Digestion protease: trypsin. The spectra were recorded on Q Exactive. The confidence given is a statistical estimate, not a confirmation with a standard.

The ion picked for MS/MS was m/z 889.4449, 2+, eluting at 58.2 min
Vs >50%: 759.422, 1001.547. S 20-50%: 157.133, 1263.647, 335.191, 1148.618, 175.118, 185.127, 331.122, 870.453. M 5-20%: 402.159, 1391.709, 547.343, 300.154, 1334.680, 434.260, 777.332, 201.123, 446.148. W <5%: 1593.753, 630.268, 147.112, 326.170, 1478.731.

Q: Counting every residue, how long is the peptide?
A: Peptide length = 17 residues.

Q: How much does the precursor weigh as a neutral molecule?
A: Neutral mass: 1776.875 Da; formula: (m/z − 1.00728) × 2.

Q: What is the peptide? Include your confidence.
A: {"AIDSGADFIEPDLVSTK": "99%"}

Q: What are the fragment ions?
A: 147.112 is y(1); 157.133 is a(2); 185.127 is b(2); 300.154 is b(3); 326.170 is PDL internal; 331.122 is DSGA internal; 335.191 is y(3); 434.260 is y(4); 547.343 is y(5); 630.268 is b(7); 759.422 is y(7); 777.332 is b(8); 870.453 is y(8)-H2O; 1001.547 is y(9); 1148.618 is y(10); 1263.647 is y(11); 1334.680 is y(12); 1391.709 is y(13); 1478.731 is y(14); 1593.753 is y(15)

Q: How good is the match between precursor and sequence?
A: The computed m/z is 889.4464; the error is therefore -1.6 ppm.

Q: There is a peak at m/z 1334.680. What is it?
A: Peak at m/z 1334.680, assigned y(12): the last 12 residues (ADFIEPDLVSTK), charge 1+.